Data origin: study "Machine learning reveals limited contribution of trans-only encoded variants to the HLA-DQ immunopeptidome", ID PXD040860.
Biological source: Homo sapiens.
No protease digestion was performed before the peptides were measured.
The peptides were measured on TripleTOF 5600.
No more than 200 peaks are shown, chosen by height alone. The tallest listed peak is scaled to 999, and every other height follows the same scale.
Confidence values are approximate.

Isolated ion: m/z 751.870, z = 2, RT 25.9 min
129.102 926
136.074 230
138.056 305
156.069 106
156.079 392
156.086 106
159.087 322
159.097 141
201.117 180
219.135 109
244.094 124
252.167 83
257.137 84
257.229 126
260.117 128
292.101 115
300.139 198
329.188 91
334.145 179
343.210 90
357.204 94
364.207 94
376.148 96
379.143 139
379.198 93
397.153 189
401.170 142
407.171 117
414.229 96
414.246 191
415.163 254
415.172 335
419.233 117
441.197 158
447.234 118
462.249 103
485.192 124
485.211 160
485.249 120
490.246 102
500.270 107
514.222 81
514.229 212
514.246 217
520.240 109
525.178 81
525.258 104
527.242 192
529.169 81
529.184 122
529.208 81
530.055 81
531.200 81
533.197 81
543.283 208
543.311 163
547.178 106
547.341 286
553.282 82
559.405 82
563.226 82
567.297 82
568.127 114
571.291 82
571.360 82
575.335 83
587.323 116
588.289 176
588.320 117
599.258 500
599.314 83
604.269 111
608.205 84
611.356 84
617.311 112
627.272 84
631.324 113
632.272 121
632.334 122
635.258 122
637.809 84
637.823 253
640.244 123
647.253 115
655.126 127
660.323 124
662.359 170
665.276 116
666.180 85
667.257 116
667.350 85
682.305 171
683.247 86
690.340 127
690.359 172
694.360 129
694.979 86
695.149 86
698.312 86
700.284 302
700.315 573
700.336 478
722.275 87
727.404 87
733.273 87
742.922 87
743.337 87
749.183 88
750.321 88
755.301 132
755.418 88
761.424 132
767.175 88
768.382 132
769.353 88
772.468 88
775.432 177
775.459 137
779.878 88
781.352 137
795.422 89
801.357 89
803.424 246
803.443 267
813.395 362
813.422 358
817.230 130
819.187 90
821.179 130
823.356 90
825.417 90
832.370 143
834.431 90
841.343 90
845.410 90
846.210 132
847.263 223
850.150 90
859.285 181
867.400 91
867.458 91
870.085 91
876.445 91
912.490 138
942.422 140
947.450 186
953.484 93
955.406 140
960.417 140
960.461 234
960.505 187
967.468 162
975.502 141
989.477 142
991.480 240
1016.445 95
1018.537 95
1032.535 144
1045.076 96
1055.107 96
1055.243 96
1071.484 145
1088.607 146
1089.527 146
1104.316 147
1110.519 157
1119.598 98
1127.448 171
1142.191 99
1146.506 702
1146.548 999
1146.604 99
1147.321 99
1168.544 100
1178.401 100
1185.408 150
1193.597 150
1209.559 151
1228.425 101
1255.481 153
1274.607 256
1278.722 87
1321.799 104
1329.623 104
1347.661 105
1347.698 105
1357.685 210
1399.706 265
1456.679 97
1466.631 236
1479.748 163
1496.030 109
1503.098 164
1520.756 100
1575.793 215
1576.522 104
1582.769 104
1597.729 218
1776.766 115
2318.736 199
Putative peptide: DLKGEFIWVDGSH
Est. probability: 99%
Other candidates: none in contention
Mods: none; Chemical formula: C69H99N17O21; Theoretical neutral mass: 1501.7201 Da; Explained intensity: 18%; Cleavages seen: 10 of 12; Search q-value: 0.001
Peak assignments:
y1 156.08
y4 415.16
y5 514.23
y6 700.32
y7 813.40
y8 960.46
y9 1089.53
y10 1146.51
y11 1274.61
y11^2+ 637.82
y12^2+ 694.36
b4 414.25
b5 543.28
b6 690.34
b7 803.42
b9 1088.61
b12 1347.66
y4-H2O 397.15
y6-H2O 682.31
y9-H2O 1071.48
a6 662.36
internal GEF 334.15